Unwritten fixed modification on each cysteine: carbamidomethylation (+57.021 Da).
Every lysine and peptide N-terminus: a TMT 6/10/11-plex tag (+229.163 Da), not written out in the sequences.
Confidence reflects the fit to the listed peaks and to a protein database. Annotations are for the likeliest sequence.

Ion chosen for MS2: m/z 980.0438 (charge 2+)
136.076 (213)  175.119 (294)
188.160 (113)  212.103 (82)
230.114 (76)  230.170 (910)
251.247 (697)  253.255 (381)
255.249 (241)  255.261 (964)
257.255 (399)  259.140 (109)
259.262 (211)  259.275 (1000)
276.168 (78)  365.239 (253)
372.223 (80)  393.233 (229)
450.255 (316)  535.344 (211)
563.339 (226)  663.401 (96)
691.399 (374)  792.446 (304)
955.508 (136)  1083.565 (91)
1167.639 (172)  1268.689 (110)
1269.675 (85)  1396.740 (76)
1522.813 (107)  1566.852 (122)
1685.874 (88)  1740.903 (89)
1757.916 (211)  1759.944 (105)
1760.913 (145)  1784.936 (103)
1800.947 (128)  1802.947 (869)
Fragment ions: 175.119 y1, 276.168 y2, 1167.639 y10, 1268.689 y11, 1396.740 y12, 1566.852 y14, 393.233 b1, 450.255 b2, 563.339 b3, 691.399 b4, 792.446 b5, 955.508 b6, 1083.565 b7, 259.140 y2-NH3, 372.223 y3-NH3, 365.239 a1, 535.344 a3, 663.401 a4, 136.076 imm(Y), 230.170 cleaved tag
Leading candidate: YGLQTYQTTATILTR, 99%
Elemental formula: C85[13C]4H144N21[15N]O27; Calculated mass: 1958.0676 Da; Precursor mass error: +2.8 ppm; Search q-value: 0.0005; Taxon: Mytilus galloprovincialis; Precursor neutral mass: 1958.073 Da

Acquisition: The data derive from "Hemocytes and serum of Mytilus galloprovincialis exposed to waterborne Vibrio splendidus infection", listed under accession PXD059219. Derived from Mytilus galloprovincialis. Sample conditions: run type: fraction series; material: hemocytes; tmt mix: 5 control and 5 Vibrio splendidus infected pools; fraction: high pH fraction 6. Protein cleavage by trypsin. MS/MS acquired on LTQ Orbitrap Elite.